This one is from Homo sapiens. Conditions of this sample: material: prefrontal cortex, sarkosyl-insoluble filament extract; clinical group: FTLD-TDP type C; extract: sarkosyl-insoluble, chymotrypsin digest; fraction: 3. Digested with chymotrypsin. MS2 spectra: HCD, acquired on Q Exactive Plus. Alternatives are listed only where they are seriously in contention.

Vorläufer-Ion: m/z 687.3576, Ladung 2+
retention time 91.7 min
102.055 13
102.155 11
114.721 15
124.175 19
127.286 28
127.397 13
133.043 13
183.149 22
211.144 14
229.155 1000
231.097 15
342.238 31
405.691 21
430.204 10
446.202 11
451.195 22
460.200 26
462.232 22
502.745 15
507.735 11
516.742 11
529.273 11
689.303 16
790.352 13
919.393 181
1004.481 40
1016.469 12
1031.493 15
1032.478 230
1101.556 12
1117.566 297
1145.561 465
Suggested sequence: GTRDVC[Carbamidomethyl]TELLPL
Confidence: 99%
Modified residues: carbamidomethylation on C6; Molecular formula: C58H100N16O20S; Calculated mass: 1372.7021 Da; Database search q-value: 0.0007; Protein's organism: Homo sapiens; Precursor neutral mass: 1372.701 Da; Order not shown by the fragments: G1-D4, P11-L12
Fragment assignments: y_2 at 229.155, y_3 at 342.238, b_4 at 430.204, b_5 at 529.273, b_6 at 689.303, b_7 at 790.352, b_8 at 919.393, b_8^2+ at 460.200, b_9 at 1032.478, b_9^2+ at 516.742, b_10 at 1145.561, y_2-18 at 211.144, b_8-18^2+ at 451.195, b_9-18^2+ at 507.735, a_9 at 1004.481, a_10 at 1117.566, internal TE at 231.097, Imm-E at 102.055, Imm-C(cam) at 133.043